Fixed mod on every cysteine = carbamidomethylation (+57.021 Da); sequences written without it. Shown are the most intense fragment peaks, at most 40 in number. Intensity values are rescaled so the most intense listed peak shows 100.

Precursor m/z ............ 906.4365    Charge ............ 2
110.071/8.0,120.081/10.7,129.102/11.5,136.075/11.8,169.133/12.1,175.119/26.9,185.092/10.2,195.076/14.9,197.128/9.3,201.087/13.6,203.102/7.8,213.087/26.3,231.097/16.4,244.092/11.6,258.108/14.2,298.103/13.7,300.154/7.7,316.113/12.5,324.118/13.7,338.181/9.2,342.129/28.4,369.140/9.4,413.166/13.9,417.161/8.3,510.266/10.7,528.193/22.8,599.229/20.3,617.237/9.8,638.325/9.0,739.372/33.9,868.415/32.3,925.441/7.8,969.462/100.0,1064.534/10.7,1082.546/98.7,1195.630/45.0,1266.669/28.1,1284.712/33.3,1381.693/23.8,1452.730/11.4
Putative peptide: ETEADALLTETQTAYR (99%)
Monoisotopic mass: 1810.8585 Da
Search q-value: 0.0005
Observed mass: 1810.858 Da
Assigned peaks: 175.12 -> y1, 338.18 -> y2, 510.27 -> y4, 638.33 -> y5, 739.37 -> y6, 868.42 -> y7, 969.46 -> y8, 1082.55 -> y9, 1195.63 -> y10, 1266.67 -> y11, 1381.69 -> y12, 1452.73 -> y13, 231.10 -> b2, 617.24 -> b6, 1064.53 -> y9-H2O, 213.09 -> b2-H2O, 342.13 -> b3-H2O, 413.17 -> b4-H2O, 528.19 -> b5-H2O, 599.23 -> b6-H2O, 203.10 -> a2, 201.09 -> int(EA), 258.11 -> int(ADA), 298.10 -> int(EAD-H2O), 300.15 -> int(DAL), 316.11 -> int(EAD), 417.16 -> int(TEAD), 136.08 -> Y immonium

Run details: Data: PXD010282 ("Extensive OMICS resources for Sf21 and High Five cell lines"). Species listed for the study: Spodoptera frugiperda and Trichoplusia ni. Recorded for this sample: strain: Sf21; material: cells; extract: tryptic peptides, high pH reversed-phase prefractionated; method: MaxQuant Andromeda peak list, HCD FTMS. The proteins had been digested by trypsin. Charge deconvolution was applied to those fragments whose charge was readable.